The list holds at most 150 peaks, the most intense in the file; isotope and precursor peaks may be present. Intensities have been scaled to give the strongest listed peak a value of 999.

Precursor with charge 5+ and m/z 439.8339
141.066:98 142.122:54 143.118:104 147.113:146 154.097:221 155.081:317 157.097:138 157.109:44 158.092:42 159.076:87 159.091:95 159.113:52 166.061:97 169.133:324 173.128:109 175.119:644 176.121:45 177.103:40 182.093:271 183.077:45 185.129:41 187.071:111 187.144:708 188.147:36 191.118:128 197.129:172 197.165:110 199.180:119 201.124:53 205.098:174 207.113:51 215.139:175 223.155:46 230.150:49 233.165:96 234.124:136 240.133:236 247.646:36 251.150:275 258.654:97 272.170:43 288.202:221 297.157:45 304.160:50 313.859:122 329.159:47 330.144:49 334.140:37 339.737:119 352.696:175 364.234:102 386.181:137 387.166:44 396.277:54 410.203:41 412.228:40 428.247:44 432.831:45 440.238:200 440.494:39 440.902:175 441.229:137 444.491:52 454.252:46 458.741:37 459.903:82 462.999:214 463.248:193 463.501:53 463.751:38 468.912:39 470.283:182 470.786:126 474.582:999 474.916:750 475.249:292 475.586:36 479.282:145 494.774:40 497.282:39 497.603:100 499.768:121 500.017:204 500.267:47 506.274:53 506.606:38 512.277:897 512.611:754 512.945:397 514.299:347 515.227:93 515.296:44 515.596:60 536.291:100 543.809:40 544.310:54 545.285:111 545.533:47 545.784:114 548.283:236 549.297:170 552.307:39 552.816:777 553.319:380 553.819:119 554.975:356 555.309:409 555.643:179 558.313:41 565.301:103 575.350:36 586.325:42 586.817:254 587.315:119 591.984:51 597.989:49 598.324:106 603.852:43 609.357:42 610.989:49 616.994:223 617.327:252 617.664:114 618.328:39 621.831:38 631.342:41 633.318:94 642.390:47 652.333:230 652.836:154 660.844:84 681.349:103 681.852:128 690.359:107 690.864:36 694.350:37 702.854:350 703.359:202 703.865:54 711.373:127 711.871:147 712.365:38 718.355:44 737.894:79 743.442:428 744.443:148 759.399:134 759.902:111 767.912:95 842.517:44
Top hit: QAFGEKITMTIRDRPFER
P(correct): 99%
Modifications: none | Elemental formula: C96H155N29O28S | Theoretical neutral mass: 2194.1317 Da | Mass error: +0.6 ppm | Bond coverage: 10 of 17 | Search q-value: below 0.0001 | Protein match: Syndecan binding protein (SDCBP, A0A9L0T830) | Organism: Equus caballus | Measured neutral mass: 2194.133 Da | Order not shown by the fragments: Q1-F3, M9-D13, P15-F16
Annotated peaks: y(1)-H2O+ (157.11), y(1)-NH3+ (158.09), y(1)+ (175.12), y(1)+ iso1 (176.12), b(2)-H2O+ (182.09), b(2)-NH3+ (183.08), y(2)+ (304.16), b(3)-H2O+ (329.16), b(3)-NH3+ (330.14), int FGE (334.14), y(5)++ (352.70), b(4)-H2O+ (386.18), b(4)-NH3+ (387.17), y(11)+++ (474.58), y(11)+++ iso1 (474.92), y(11)+++ iso2 (475.25), y(11)+++ iso3 (475.59), y(12)+++ (512.28), y(12)+++ iso1 (512.61), y(12)+++ iso2 (512.95), b(5)-H2O+ (515.23), y(8)-NH3++ (536.29), y(4)+ (548.28), y(13)+++ (554.98), y(13)+++ iso1 (555.31), y(13)+++ iso2 (555.64), y(9)-H2O++ (586.33), y(9)-NH3++ (586.82), y(9)-NH3++ iso1 (587.32), y(14)+++ (597.99), y(15)+++ (616.99), y(15)+++ iso1 (617.33), y(15)+++ iso2 (617.66), y(10)-NH3++ (652.33), y(10)-NH3++ iso1 (652.84), y(10)++ (660.84), y(11)-NH3++ (702.85), y(11)-NH3++ iso1 (703.36), y(11)-NH3++ iso2 (703.87), y(11)++ (711.37), y(11)++ iso1 (711.87), y(12)-NH3++ (759.40), y(12)-NH3++ iso1 (759.90), y(12)++ (767.91)
Probable second peptide in the scan: LHIKTLLPVTKPEIR/4 at m/z 440.28, with b(2)+ (251.15), y(2)+ (288.20), b(3)+ (364.23), y(4)+ (514.30), y(5)+ (642.39), y(6)+ (743.44)

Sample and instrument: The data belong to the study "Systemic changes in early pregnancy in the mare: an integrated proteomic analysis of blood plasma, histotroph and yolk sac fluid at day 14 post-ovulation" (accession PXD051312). Organism of origin: Equus caballus. The peptides come from proteins digested with trypsin. MS2 fragmentation method: HCD.